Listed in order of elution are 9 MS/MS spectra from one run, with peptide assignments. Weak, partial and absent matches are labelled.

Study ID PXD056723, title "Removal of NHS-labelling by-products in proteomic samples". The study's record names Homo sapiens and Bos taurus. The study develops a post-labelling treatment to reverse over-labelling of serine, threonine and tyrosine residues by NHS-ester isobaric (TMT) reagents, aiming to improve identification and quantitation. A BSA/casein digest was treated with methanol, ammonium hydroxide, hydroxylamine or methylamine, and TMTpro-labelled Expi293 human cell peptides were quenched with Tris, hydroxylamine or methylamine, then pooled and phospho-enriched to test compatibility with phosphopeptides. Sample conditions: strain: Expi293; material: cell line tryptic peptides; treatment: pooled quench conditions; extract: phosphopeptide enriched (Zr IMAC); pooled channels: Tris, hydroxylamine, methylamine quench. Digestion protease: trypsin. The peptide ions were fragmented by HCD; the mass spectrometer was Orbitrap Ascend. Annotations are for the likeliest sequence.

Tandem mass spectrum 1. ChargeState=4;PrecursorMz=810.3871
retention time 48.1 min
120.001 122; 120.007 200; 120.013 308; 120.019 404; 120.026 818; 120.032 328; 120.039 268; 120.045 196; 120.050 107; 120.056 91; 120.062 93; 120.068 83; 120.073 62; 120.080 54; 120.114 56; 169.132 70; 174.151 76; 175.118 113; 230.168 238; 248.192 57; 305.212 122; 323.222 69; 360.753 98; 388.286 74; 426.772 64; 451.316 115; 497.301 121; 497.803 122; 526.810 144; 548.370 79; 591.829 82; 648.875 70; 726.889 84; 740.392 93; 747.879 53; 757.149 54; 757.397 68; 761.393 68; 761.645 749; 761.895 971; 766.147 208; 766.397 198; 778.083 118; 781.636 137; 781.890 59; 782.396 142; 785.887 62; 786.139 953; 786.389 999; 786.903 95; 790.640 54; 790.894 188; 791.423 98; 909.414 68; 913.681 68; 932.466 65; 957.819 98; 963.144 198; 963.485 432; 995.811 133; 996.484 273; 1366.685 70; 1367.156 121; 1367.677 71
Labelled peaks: 782.396 = y12-H3PO4(2+) | 305.212 = cleaved tag | 497.803 = y6(2+) iso1 | 497.301 = y6(2+) | 175.118 = y1 | 360.753 = y3(2+) | 740.392 = b8-H3PO4(2+) | 591.829 = b5(2+) | 426.772 = b2(2+) | 785.887 = precursor-H3PO4(4+) | 747.879 = y11(2+)
Proposed peptides:
  (+304.21)-K(+304.21)DSNELS(+79.97)DS(+79.97)AGEEDSADLK(+304.21)R - moderate, 80%
  (+304.21)-K(+304.21)DS(+79.97)NELSDS(+79.97)AGEEDSADLK(+304.21)R - very low, 10%
Positional isomers that this scan does not fully resolve.

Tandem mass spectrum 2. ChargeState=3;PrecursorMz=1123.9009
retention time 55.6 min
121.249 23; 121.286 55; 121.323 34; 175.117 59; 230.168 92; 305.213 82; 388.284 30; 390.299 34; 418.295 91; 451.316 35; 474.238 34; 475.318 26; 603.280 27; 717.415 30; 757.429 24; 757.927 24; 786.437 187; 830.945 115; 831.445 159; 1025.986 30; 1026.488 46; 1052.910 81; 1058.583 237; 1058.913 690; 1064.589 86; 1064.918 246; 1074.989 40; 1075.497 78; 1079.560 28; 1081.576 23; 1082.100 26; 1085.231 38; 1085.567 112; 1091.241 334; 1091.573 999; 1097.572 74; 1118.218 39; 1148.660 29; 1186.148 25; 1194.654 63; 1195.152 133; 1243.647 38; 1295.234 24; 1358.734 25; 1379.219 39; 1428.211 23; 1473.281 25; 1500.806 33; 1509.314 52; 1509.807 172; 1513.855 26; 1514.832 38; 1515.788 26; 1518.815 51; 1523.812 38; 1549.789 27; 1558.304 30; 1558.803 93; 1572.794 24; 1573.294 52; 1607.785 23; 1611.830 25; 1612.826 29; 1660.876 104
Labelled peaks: 1091.573 = precursor-H3PO4(3+) iso1 | 1091.241 = precursor-H3PO4(3+) | 786.437 = b7-H3PO4 | 831.445 = y12(2+) iso1 | 1195.152 = y16-H3PO4(2+) iso1 | 830.945 = y12(2+) | 1660.876 = y12 | 418.295 = b1 | 305.213 = cleaved tag | 1194.654 = y16-H3PO4(2+) | 175.117 = y1 | 1118.218 = precursor-NH3(3+) | 1243.647 = y16(2+) | 390.299 = a1 | 474.238 = y4 | 717.415 = b6 | 1612.826 = b11-H3PO4 iso1 | 1148.660 = y7 | 603.280 = y5 | 475.318 = b2 | 1611.830 = b11-H3PO4
Proposed peptides:
  (+304.21)-LGAGGGS(+79.97)PEK(+304.21)S(+79.97)PSAQELK(+304.21)EQGNR - high, 90%
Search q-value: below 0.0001

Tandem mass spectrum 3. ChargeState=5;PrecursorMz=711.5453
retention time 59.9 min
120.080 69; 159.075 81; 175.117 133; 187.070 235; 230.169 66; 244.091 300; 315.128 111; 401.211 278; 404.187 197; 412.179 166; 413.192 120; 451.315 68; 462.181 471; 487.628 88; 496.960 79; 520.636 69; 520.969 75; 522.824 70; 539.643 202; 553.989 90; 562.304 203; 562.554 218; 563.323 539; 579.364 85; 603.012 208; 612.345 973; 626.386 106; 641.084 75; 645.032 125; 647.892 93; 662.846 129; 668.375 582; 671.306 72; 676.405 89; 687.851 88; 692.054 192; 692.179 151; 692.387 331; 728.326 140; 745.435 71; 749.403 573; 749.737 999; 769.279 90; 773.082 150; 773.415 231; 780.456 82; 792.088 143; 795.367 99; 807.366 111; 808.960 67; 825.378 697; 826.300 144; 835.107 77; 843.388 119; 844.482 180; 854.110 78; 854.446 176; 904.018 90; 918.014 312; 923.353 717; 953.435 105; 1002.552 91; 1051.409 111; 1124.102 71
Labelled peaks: 749.737 = b20(3+) iso1 | 612.345 = b15(3+) | 923.353 = y9 | 825.378 = y9-H3PO4 | 668.375 = b17(3+) | 749.403 = b20(3+) | 563.323 = b14(3+) | 462.181 = y9(2+) | 692.387 = b18(3+) iso1 | 918.014 = b15(2+) | 244.091 = internal-AGD | 401.211 = y3 | 187.070 = internal-DA | 773.415 = b21(3+) iso1 | 539.643 = b13(3+) | 692.054 = b18(3+) | 844.482 = b14(2+) | 854.446 = b24(3+) iso1 | 412.179 = internal-PAAGD | 773.082 = b21(3+) | 826.300 = y8 | 792.088 = b22(3+) | 728.326 = y8-H3PO4 | 175.117 = y1 | 413.192 = y9-H3PO4(2+) | 1051.409 = y11 | 315.128 = internal-AAGD | 953.435 = y11-H3PO4 | 647.892 = b9(2+) | 769.279 = y7 | 676.405 = b10(2+) | 579.364 = b8(2+) | 780.456 = b12(2+) | 159.075 = internal-DA-CO | 496.960 = b11(3+) | 854.110 = b24(3+) | 835.107 = b23(3+) | 520.969 = b12(3+) iso1 | 671.306 = y7-H3PO4 | 522.824 = b7(2+) | 520.636 = b12(3+) | 120.080 = immonium F | 808.960 = b13(2+)
Proposed peptides:
  (+304.21)-RAQVLATIHGHAGAFPAAGDAGEGAPGGGSS(+79.97)PER - moderate, 75%
  (+304.21)-RAQVLATIHGHAGAFPAAGDAGEGAPGGGS(+79.97)SPER - very low, 20%
Positional isomers that this scan does not fully resolve.

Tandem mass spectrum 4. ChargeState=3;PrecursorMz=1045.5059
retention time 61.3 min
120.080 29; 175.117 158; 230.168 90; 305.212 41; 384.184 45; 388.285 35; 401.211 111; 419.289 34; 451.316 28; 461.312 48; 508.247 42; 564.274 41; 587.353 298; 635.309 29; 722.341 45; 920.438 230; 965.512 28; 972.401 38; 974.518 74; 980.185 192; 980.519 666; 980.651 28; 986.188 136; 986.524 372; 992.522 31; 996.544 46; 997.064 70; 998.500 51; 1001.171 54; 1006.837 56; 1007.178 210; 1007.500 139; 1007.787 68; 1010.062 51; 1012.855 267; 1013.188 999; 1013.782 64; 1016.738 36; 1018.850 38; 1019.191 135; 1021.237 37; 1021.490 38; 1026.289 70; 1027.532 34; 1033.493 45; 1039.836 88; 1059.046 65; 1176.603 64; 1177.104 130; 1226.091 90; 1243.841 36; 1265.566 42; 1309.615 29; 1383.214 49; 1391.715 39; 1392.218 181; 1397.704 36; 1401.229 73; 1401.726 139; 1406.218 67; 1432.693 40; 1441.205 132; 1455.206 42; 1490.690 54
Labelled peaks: 587.353 = b3-H3PO4 | 920.438 = y8 | 175.117 = y1 | 1177.104 = y19-H3PO4(2+) iso1 | 401.211 = y3 | 1039.836 = precursor-NH3(3+) | 1059.046 = b14-H3PO4(2+) | 1176.603 = y19-H3PO4(2+) | 461.312 = b1 | 384.184 = y3-NH3 | 722.341 = y6 | 564.274 = y4 | 305.212 = cleaved tag | 635.309 = y5 | 120.080 = immonium F
Proposed peptides:
  (+304.21)-RGS(+79.97)PTTGFIEQK(+304.21)GS(+79.97)PTSAYPER - moderate, 75%
  (+304.21)-RGS(+79.97)PTT(+79.97)GFIEQK(+304.21)GSPTSAYPER - very low, 5%
  (+304.21)-RGS(+79.97)PT(+79.97)TGFIEQK(+304.21)GSPTSAYPER - very low, 5%
Positional isomers that this scan does not fully resolve.

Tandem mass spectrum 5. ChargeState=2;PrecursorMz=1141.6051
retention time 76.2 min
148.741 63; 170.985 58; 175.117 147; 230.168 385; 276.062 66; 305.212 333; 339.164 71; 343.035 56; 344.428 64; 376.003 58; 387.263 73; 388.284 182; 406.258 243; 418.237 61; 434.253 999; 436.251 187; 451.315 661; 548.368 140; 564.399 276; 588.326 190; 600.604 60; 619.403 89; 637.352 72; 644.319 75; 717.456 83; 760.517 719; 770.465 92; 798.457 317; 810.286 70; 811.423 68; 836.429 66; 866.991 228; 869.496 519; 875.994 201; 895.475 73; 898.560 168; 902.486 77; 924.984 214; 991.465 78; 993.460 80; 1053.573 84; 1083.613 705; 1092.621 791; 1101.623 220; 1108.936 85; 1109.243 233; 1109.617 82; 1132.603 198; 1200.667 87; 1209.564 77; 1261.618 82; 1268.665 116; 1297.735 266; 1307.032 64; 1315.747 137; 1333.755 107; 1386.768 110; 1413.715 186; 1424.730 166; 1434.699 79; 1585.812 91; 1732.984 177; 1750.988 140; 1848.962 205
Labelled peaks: 434.253 = b1 | 1092.621 = precursor-H3PO4(2+) | 760.517 = y4 | 451.315 = y1 | 869.496 = b6 | 305.212 = cleaved tag | 798.457 = b5 | 564.399 = y2 | 406.258 = a1 | 924.984 = y15(2+) | 1848.962 = y15 | 875.994 = y15-H3PO4(2+) | 1132.603 = precursor-H2O(2+) | 588.326 = b3 | 436.251 = internal-PGPIA | 1413.715 = y10 | 1424.730 = b12-H3PO4 | 1750.988 = y15-H3PO4 | 1315.747 = y10-H3PO4 | 1268.665 = b10 | 1386.768 = y11-H3PO4 | 770.465 = a5 | 1053.573 = b8
Proposed peptides:
  (+304.21)-EPGPIAPSTNSS(+79.97)PVLK(+304.21) - high, 90%
  (+304.21)-EPGPIAPSTNS(+79.97)SPVLK(+304.21) - very low, 10%
Positional isomers that this scan does not fully resolve.

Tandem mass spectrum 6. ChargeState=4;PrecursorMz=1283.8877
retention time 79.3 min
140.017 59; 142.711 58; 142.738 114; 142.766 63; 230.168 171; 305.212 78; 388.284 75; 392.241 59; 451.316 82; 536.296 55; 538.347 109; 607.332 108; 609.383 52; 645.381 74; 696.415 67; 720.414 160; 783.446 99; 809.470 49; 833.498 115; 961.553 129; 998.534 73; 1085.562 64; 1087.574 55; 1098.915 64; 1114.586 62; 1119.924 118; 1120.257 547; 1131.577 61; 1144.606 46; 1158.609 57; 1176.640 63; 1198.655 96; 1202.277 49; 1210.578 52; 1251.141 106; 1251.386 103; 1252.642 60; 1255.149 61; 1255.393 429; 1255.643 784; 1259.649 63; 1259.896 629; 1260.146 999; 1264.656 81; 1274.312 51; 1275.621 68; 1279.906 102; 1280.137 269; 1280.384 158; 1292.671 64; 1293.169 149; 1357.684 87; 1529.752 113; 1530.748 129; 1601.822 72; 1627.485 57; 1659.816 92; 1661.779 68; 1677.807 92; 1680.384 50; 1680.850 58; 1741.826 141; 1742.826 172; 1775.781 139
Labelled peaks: 1742.826 = y14 iso1 | 720.414 = b5 | 1293.169 = y19(2+) iso1 | 1741.826 = y14 | 1775.781 = b14 | 1530.748 = y12 iso1 | 961.553 = b7 | 1119.924 = y23(3+) | 833.498 = b6 | 1529.752 = y12 | 538.347 = y2 | 607.332 = b4 | 783.446 = y5 | 1198.655 = y9 | 1677.807 = b14-H3PO4 | 451.316 = y1 | 305.212 = cleaved tag | 645.381 = internal-DPK(+304.21) | 998.534 = y7 | 696.415 = y4 | 1085.562 = y8 | 1292.671 = y19(2+) | 1176.640 = b9 | 392.241 = b1 | 1087.574 = y15(2+) | 536.296 = b3 | 609.383 = y3 | 1210.578 = b17(2+)
Proposed peptides:
  (+304.21)-SGSALLQSQSS(+79.97)TEDPK(+304.21)DEPAELK(+304.21)PDSEDLSSQSSASK(+304.21) - low, 45%
  (+304.21)-SGSALLQSQS(+79.97)STEDPK(+304.21)DEPAELK(+304.21)PDSEDLSSQSSASK(+304.21) - very low, 30%
  (+304.21)-SGSALLQSQSST(+79.97)EDPK(+304.21)DEPAELK(+304.21)PDSEDLSSQSSASK(+304.21) - very low, 15%
  (+304.21)-SGSALLQS(+79.97)QSSTEDPK(+304.21)DEPAELK(+304.21)PDSEDLSSQSSASK(+304.21) - very low, 5%
Positional isomers that this scan does not fully resolve.

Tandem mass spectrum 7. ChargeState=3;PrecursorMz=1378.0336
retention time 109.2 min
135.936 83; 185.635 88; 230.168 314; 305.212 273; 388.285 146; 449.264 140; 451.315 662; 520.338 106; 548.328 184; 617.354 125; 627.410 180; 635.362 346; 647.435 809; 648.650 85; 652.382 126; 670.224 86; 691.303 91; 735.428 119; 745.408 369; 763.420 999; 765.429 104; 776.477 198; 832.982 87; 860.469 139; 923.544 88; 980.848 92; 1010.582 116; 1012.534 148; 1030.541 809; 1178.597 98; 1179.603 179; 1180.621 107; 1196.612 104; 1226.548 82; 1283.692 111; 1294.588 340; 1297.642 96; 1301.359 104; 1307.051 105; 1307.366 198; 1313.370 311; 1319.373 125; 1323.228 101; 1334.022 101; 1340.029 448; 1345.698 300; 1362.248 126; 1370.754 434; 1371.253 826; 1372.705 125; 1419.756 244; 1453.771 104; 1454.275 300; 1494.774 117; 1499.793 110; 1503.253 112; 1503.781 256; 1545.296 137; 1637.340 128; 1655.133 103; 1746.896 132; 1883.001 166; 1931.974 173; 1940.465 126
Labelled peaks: 763.420 = b5 | 1371.253 = y20(2+) iso1 | 647.435 = y3 | 1030.541 = b8-H3PO4 | 451.315 = y1 | 1370.754 = y20(2+) | 745.408 = b5-H2O | 635.362 = b4 | 1294.588 = b10-H3PO4 | 305.212 = cleaved tag | 776.477 = y4 | 548.328 = b3 | 627.410 = internal-PPK(+304.21) | 449.264 = b2 | 860.469 = b6 | 1362.248 = y20-NH3(2+) | 617.354 = b4-H2O | 735.428 = a5 | 1010.582 = y6 | 520.338 = a3 | 923.544 = y5
Proposed peptides:
  (+304.21)-GSVSQPST(+79.97)PS(+79.97)PPK(+304.21)PTGIFQTSANSSFEPVK(+304.21) - moderate, 65%
  (+304.21)-GSVSQPS(+79.97)TPS(+79.97)PPK(+304.21)PTGIFQTSANSSFEPVK(+304.21) - very low, 20%
Positional isomers that this scan does not fully resolve.

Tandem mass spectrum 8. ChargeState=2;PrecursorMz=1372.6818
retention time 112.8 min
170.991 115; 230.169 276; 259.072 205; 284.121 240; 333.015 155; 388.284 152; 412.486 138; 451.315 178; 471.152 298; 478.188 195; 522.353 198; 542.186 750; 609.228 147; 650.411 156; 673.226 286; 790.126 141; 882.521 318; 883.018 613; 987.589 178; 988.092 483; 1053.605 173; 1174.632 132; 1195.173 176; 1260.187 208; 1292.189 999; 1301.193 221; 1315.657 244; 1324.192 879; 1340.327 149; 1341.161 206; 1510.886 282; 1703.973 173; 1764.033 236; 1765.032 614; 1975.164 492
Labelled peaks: 542.186 = b5-H3PO4 | 883.018 = y11(2+) iso1 | 882.521 = y11(2+) | 471.152 = b4-H3PO4 | 673.226 = b6-H3PO4 | 1510.886 = y8 | 284.121 = internal-PDA | 1764.033 = y11 | 259.072 = b2-H3PO4 | 522.353 = y2 | 987.589 = y13(2+) | 451.315 = y1 | 650.411 = y3
Proposed peptides:
  (+42.01)-S(+79.97)M(+15.99)PDAMPLPGVGEELK(+304.21)QAK(+304.21) - very high, 99%
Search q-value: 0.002

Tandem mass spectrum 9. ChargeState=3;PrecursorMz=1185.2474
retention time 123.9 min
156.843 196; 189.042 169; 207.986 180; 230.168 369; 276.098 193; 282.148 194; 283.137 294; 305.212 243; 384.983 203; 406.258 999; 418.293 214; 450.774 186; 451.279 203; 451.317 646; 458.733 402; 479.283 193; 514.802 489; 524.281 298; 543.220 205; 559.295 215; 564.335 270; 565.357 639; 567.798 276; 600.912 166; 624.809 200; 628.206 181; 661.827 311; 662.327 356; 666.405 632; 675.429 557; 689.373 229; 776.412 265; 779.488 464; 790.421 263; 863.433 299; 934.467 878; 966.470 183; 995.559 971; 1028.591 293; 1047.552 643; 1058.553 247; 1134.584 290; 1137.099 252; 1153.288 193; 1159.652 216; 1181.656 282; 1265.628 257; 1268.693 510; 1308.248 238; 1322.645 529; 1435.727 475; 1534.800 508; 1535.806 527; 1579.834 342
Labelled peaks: 406.258 = b1 | 995.559 = y6 | 934.467 = b7 | 451.317 = y1 | 1047.552 = b8 | 565.357 = y2 | 666.405 = y3 | 1322.645 = b11 | 1535.806 = b13 iso1 | 1268.693 = y9 | 1534.800 = b13 | 1435.727 = b12 | 779.488 = y4 | 1579.834 = y12 | 863.433 = b6 | 1134.584 = b9 | 1181.656 = y8 | 790.421 = y12(2+) | 1265.628 = b10 | 305.212 = cleaved tag | 689.373 = b4 | 276.098 = internal-SMG
Proposed peptides:
  (+304.21)-TPGESSAISMGIVSVSS(+79.97)PDVSSVSELTNK(+304.21) - moderate, 75%
  (+304.21)-TPGESSAISMGIVSVS(+79.97)SPDVSSVSELTNK(+304.21) - very low, 15%
  (+304.21)-TPGESSAISMGIVS(+79.97)VSSPDVSSVSELTNK(+304.21) - very low, 5%
Positional isomers that this scan does not fully resolve.